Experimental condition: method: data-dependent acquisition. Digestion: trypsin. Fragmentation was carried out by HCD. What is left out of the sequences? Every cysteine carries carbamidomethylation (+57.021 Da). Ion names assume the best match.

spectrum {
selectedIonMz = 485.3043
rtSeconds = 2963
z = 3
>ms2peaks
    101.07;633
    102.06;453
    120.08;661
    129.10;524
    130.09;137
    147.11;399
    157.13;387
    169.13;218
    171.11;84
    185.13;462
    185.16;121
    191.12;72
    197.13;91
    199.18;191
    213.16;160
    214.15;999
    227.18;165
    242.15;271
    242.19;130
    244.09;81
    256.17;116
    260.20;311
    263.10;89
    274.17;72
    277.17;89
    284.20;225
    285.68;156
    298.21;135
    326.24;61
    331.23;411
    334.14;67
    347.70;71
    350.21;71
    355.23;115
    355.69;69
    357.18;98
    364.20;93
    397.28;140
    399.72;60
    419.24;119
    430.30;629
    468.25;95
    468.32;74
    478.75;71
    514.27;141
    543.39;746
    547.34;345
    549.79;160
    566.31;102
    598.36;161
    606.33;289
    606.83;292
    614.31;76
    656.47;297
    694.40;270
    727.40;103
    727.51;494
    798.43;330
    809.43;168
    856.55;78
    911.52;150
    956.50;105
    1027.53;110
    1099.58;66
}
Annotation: 543.39 -> y5+; 430.30 -> y4+; 129.10 -> y1-H2O+; 727.51 -> y7+; 102.06 -> immonium E; 331.23 -> y3+; 147.11 -> y1+; 798.43 -> b7+; 260.20 -> y2+; 656.47 -> y6+; 284.20 -> internal-LVA; 598.36 -> b5+; 911.52 -> b8+; 397.28 -> internal-ALLV; 130.09 -> y1-NH3+; 298.21 -> internal-ALL; 242.19 -> b2+; 727.40 -> b6+; 357.18 -> internal-ENL; 468.25 -> b4-NH3+; 364.20 -> b6++; 856.55 -> y8+; 355.69 -> b6-NH3++; 326.24 -> internal-LLV; 399.72 -> b7++
Best match: LKENLEALLVALK (99%)
Modified residues: none | Elemental formula: C67H120N16O19 | Theoretical neutral mass: 1452.8916 Da | Mass error: -0.3 ppm | Matched intensity: 45% | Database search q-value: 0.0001 | Neutral mass: 1452.891 Da